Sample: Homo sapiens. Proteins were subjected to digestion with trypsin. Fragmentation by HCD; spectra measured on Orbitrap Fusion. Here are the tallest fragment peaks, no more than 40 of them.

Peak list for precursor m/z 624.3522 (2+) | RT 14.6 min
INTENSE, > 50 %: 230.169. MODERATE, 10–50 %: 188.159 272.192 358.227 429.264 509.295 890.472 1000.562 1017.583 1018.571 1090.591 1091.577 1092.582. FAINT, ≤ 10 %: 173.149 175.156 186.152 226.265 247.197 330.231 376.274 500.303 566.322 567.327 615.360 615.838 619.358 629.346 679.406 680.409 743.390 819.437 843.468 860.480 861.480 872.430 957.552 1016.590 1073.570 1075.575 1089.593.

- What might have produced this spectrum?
  1. (+229.16)-QAAENEK(+229.16): high, 99%

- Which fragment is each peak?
  376.274 → y1
619.358 → y3
819.437 → y5
890.472 → y6
358.227 → b1
429.264 → b2
500.303 → b3
629.346 → b4
743.390 → b5
872.430 → b6
330.231 → a1
615.838 → prec-NH3++
230.169 → intact tag